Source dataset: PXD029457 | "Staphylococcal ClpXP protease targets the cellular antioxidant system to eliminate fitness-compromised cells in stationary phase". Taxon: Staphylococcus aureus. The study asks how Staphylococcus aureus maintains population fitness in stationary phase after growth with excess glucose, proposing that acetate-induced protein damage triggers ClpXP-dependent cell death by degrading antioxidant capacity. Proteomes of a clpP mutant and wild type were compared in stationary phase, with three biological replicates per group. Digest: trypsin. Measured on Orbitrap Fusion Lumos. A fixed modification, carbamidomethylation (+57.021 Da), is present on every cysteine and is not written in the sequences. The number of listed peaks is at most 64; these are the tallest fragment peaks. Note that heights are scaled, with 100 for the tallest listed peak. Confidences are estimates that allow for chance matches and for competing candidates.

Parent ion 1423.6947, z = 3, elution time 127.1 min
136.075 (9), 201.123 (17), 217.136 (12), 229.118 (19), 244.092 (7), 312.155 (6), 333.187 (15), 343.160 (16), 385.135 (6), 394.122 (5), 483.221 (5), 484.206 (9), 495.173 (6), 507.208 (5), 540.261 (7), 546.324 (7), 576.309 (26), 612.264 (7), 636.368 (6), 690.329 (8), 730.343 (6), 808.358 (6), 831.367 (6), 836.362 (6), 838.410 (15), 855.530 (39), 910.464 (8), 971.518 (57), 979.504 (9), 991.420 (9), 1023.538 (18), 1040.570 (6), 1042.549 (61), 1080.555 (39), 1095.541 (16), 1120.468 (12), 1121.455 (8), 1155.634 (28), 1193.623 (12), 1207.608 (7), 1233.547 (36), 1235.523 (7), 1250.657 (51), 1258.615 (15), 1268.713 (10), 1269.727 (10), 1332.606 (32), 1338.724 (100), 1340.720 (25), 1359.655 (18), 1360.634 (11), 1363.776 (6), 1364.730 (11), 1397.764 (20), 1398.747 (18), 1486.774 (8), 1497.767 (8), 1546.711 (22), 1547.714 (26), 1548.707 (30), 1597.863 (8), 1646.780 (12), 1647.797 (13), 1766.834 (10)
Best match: TTDVTGVVHLPEGTEMVM[+15.9949]PGDNVEM[+15.9949]TVELIAPIAIEDGTR
Posterior probability: 55%
Alternatives: TTDVTGVVHLPEGTEM[+15.9949]VMPGDNVEM[+15.9949]TVELIAPIAIEDGTR 20%; TTDVTGVVHLPEGTEM[+15.9949]VM[+15.9949]PGDNVEMTVELIAPIAIEDGTR 15%
From protein: Elongation factor Tu (tuf, P64028)
Taxon: Staphylococcus aureus
Observed mass: 4268.062 Da
Peak assignments for the first candidate: 333.187 -> y(3), 690.329 -> y(6), 971.518 -> y(9), 1042.549 -> y(10), 1155.634 -> y(11), 1268.713 -> y(12), 1397.764 -> y(13), 1597.863 -> y(15), 910.464 -> b(9), 1023.538 -> b(10), 1766.834 -> b(17), 1548.707 -> b(29)-H2O++, 343.160 -> NVE internal, 483.221 -> PGDNV internal, 612.264 -> PGDNVE internal, 1269.727 -> y(12) M+1